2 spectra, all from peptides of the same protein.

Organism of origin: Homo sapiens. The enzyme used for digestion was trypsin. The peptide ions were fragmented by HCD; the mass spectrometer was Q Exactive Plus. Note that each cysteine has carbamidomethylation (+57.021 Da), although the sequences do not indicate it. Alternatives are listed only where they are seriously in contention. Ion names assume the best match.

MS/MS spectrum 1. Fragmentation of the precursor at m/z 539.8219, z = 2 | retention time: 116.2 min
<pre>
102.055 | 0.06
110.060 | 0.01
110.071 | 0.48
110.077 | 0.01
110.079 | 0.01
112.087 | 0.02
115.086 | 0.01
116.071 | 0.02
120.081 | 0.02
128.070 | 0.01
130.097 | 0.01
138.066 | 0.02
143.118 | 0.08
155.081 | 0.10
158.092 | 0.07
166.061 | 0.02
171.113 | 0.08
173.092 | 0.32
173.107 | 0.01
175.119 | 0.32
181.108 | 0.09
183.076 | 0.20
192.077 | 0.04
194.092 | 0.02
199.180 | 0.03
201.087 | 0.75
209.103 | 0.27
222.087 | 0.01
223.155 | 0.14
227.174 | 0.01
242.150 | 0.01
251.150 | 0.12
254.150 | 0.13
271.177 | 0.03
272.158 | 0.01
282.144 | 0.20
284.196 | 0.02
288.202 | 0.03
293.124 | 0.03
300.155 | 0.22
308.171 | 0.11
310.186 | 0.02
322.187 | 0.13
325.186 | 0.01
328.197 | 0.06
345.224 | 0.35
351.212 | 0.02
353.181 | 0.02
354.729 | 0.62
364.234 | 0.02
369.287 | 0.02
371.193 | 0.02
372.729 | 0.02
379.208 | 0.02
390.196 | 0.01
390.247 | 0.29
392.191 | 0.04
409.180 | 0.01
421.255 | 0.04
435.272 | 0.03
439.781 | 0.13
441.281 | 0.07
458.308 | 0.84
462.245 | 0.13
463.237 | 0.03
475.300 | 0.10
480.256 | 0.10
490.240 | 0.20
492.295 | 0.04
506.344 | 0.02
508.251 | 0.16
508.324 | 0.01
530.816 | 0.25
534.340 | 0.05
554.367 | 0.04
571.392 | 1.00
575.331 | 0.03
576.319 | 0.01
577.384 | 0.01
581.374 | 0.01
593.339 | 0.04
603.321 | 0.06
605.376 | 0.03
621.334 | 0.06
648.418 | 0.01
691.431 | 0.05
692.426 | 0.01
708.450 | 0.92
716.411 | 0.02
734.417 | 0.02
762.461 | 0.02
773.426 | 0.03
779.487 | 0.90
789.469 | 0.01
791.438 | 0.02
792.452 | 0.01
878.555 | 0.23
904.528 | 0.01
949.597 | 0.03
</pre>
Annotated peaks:
175.119 y1
288.202 y2
345.224 y3
458.308 y4
571.392 y5
708.450 y6
354.729 y6++
779.487 y7
390.247 y7++
878.555 y8
439.781 y8++
949.597 y9
475.300 y9++
201.087 b2
300.155 b3
371.193 b4
508.251 b5
621.334 b6
734.417 b7
791.438 b8
904.528 b9
158.092 y1-NH3
271.177 y2-NH3
328.197 y3-NH3
441.281 y4-NH3
554.367 y5-NH3
762.461 y7-NH3
183.076 b2-H2O
282.144 b3-H2O
353.181 b4-H2O
490.240 b5-H2O
603.321 b6-H2O
716.411 b7-H2O
773.426 b8-H2O
102.055 a1
173.092 a2
272.158 a3
480.256 a5
593.339 a6
530.816 parent-H2O++
143.118 int AV-CO
171.113 int AV
181.108 int AH-CO
199.180 int IL-CO
209.103 int AH
223.155 int HI-CO
227.174 int IL
242.150 int AVA
251.150 int HI
284.196 int ILG
308.171 int VAH
322.187 int AHI
364.234 int HIL
379.208 int AVAH
421.255 int VAHI
435.272 int AHIL
110.071 imm H
112.087 imm R-NH3
ID: EAVAHILGIR
P(correct): 99%

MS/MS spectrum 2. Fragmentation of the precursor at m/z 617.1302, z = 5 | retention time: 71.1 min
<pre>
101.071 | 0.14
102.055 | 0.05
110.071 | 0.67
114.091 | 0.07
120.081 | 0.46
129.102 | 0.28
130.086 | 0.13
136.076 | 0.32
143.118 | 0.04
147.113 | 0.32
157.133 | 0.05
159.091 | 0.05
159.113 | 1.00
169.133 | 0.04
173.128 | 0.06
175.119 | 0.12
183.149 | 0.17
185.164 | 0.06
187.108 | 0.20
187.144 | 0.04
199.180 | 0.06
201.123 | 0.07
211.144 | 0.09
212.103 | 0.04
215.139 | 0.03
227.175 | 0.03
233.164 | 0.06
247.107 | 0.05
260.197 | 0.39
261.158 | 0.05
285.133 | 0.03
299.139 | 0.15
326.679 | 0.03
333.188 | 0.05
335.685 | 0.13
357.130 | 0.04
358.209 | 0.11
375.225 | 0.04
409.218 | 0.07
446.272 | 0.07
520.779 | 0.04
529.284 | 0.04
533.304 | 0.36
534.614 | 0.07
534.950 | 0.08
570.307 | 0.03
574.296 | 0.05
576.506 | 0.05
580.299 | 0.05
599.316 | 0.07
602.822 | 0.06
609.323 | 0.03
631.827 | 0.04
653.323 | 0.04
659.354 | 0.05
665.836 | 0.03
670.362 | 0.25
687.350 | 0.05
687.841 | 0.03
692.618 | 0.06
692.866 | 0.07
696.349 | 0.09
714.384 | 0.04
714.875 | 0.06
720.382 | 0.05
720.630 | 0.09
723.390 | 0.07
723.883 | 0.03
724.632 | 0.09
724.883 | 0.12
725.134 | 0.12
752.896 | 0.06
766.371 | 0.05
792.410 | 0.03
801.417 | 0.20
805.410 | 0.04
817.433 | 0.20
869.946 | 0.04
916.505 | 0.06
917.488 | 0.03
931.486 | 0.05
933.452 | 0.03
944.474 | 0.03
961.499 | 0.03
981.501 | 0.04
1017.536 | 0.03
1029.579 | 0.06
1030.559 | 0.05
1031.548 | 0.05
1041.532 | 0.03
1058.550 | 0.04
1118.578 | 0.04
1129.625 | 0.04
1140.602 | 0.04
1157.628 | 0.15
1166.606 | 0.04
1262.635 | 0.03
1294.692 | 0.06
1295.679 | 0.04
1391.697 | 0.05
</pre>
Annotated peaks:
175.119 y1
333.188 y3
446.272 y4
533.304 y5
670.362 y6
335.685 y6++
817.433 y7
409.218 y7++
916.505 y8
631.827 y12++
1391.697 y13
696.349 y13++
752.896 y14++
801.417 y15++
534.614 y15+++
869.946 y16++
580.299 y16+++
187.108 b2
326.679 y6-H2O++
687.350 y13-H2O++
687.841 y13-NH3++
792.410 y15-H2O++
159.113 a2
173.128 int TV-CO
183.149 int PL-CO
201.123 int TV
211.144 int PL
233.164 int LF-CO
261.158 int LF
285.133 int FH
101.071 imm Q
102.055 imm E
110.071 imm H
120.081 imm F
534.950 y15+++ M+1
ID: SVQSSERPLFLVHPIEGSTTVFHSLASR
P(correct): 99%

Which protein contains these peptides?
Fatty acid synthase (FASN, P49327).